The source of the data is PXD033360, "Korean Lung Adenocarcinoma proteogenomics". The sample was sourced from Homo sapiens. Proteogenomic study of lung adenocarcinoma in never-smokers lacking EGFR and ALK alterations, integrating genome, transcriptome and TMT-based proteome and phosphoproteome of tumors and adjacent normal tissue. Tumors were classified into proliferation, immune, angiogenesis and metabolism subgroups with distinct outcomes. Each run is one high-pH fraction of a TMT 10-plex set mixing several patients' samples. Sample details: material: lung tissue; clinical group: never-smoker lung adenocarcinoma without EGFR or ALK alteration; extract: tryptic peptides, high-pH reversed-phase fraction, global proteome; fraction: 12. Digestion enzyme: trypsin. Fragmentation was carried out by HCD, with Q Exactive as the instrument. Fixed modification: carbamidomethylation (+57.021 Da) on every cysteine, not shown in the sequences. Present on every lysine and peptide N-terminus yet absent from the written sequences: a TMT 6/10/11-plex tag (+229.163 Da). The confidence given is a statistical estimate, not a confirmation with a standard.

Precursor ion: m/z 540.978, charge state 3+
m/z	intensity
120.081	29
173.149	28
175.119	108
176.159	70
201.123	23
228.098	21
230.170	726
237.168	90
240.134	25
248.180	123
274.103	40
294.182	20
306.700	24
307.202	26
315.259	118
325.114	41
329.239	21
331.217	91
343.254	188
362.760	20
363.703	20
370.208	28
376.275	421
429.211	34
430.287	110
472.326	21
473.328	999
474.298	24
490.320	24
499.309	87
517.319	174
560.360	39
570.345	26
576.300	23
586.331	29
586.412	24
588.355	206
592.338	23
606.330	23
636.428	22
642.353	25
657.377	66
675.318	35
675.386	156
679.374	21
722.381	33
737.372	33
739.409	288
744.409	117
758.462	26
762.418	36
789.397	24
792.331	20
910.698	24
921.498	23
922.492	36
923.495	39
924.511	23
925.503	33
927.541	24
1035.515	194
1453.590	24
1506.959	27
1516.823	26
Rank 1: TVSASSTGDLPK
Conf.: confident, 99%
Elemental formula: C64[13C]8H123N15[15N]2O24 | Theoretical neutral mass: 1619.9136 Da | Bonds covered: 10 of 11 | Protein match: SRSF protein kinase 2 (SRPK2, P78362) | Location: 492-503 | Taxon: Homo sapiens | Observed mass: 1619.912 Da
Fragment matches:
120.081	29	?
173.149	28	?
175.119	108	?
176.159	70	?
201.123	23	?
228.098	21	?
230.170	726	whole tag
237.168	90	y2++
240.134	25	?
248.180	123	?
274.103	40	internal TGD
294.182	20	?
306.700	24	?
307.202	26	?
315.259	118	?
325.114	41	?
329.239	21	?
331.217	91	b1
343.254	188	?
362.760	20	?
363.703	20	?
370.208	28	?
376.275	421	y1
429.211	34	?
430.287	110	b2
472.326	21	?
473.328	999	y2
474.298	24	?
490.320	24	?
499.309	87	b3-H2O
517.319	174	b3
560.360	39	a4
570.345	26	b4-H2O
576.300	23	?
586.331	29	?
586.412	24	y3
588.355	206	b4
592.338	23	?
606.330	23	?
636.428	22	?
642.353	25	?
657.377	66	b5-H2O
675.318	35	?
675.386	156	b5
679.374	21	?
722.381	33	?
737.372	33	?
739.409	288	?
744.409	117	b6-H2O
758.462	26	y5
762.418	36	b6
789.397	24	?
792.331	20	?
910.698	24	?
921.498	23	?
922.492	36	?
923.495	39	?
924.511	23	?
925.503	33	?
927.541	24	?
1035.515	194	b9
1453.590	24	?
1506.959	27	?
1516.823	26	?